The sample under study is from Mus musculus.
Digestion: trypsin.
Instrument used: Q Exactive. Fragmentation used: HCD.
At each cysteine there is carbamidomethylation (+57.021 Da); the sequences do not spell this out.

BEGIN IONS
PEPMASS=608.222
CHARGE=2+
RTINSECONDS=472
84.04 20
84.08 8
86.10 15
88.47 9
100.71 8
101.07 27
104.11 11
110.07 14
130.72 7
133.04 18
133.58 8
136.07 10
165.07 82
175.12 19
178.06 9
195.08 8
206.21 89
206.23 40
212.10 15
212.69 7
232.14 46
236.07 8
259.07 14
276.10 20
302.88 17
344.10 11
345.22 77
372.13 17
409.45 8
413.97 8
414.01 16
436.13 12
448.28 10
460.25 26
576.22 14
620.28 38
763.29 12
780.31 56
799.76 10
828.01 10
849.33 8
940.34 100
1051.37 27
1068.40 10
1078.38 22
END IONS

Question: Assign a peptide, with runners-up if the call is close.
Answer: M[+15.9949]QCCCDLGR
Match probability: 0.99

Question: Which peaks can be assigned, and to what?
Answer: imm. Q-NH3 at 84.04, imm. L/I at 86.10, imm. Q at 101.07, imm. C(cam) at 133.04, y1+ at 175.12, b2-CH4SO+ at 212.10, y2+ at 232.14, b2-NH3+ at 259.07, b2+ at 276.10, y3+ at 345.22, b3-CH4SO+ at 372.13, b3+ at 436.13, y4+ at 460.25, precursor-CH4SO++ at 576.22, y5+ at 620.28, y6-NH3+ at 763.29, y6+ at 780.31, y7+ at 940.34, y8-NH3+ at 1051.37, y8+ at 1068.40

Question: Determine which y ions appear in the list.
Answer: y1, y2, y3, y4, y5, y6, y7 and y8.

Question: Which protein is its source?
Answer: Fibrillin-1 (Fbn1, Q61554), residues 356 to 364.

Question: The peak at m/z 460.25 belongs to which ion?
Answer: Ion: y4+. m/z: 460.25. Corresponds to the last 4 residues (DLGR), charge 1+.

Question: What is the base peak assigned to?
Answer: m/z 940.34 represents y7+, namely the last 7 residues (CCCDLGR), charge 1+.